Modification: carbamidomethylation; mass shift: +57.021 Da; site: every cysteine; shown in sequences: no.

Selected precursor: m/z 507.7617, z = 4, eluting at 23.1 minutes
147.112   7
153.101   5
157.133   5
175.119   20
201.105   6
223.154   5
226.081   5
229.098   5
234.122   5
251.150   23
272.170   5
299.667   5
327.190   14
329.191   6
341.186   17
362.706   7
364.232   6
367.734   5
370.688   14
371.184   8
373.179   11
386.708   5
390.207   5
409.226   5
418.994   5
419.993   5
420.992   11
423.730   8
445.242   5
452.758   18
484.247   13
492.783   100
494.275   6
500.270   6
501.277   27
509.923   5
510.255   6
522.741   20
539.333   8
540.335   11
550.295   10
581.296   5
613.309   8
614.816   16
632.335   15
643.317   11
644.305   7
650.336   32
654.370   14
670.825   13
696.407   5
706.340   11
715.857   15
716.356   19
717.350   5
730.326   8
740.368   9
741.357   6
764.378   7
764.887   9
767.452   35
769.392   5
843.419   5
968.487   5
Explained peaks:
175.12 → y1 +R
632.34 → y6
492.78 → y9^2 +PVR
550.30 → y10^2 +D
614.82 → y11^2 +E
650.34 → y12^2 +A
715.86 → y13^2 +M
764.38 → y14^2 +P
509.92 → y14^3
373.18 → b3 +RSE
501.28 → b4 +K
299.67 → b5^2 +P
522.74 → b9^2
484.25 → b4-NH3
581.30 → b5-NH3
201.11 → internal-PM-CO
229.10 → internal-PM
510.26 → y14^3+i
716.36 → y13^2+i
Putative peptide: RSEKPMAEDPVRPSSSVR
Match confidence: confident, 99%
Modifications: none; Calculated mass: 2027.0218 Da; Mass error: -2.0 ppm; Matched intensity: 47%; Cleavages seen: 9 of 17; Protein match: Probable helicase senataxin (SETX, Q7Z333); Protein positions: 1164-1181; Residues the ladder does not order: R1-E3, P10-R12, P13-V17

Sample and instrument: The sample under study is from Homo sapiens. Sample details: strain: SNU175. Digestion was done with trypsin. Method used for fragmentation: HCD.